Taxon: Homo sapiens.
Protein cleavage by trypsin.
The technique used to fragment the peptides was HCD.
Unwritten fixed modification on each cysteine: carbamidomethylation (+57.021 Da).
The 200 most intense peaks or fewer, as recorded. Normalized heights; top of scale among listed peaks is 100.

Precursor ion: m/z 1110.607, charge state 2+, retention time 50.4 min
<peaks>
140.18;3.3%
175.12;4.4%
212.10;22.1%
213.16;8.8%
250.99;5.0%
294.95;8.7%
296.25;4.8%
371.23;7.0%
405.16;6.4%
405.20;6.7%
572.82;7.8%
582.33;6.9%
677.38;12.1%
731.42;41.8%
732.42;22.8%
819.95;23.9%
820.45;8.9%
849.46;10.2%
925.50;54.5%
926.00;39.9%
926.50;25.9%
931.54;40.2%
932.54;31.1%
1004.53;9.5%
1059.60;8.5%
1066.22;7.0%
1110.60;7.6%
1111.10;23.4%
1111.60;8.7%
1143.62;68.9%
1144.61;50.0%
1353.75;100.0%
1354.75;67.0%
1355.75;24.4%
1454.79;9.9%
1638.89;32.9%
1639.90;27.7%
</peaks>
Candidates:
1. LVGTPNPSTPLPN[Deamidated]TVPQFIAR [0.90]
PTMs: deamidation on N13
Elemental formula: C101H162N26O30
Calculated monoisotopic mass: 2219.1950 Da
Matched intensity: 84%
Protein match: RNA-binding protein with multiple splicing (RBPMS, Q93062)
Protein's organism: Homo sapiens
Observed mass: 2219.199 Da
Marked peaks:
175.12  y1
731.42  y6
931.54  y8
1143.62  y10
1353.75  y12
677.38  y12 2+
1454.79  y13
1638.89  y15
819.95  y15 2+
925.50  y17 2+
1004.53  y19 2+
213.16  b2
371.23  b4
582.33  b6
849.46  b9-H2O
1059.60  b11-H2O
1110.60  precursor 2+
212.10  internal PN
732.42  y6 M+1
820.45  y15 2+ M+1
926.00  y17 2+ M+1
926.50  y17 2+ M+2
932.54  y8 M+1
1354.75  y12 M+1
1355.75  y12 M+2
1639.90  y15 M+1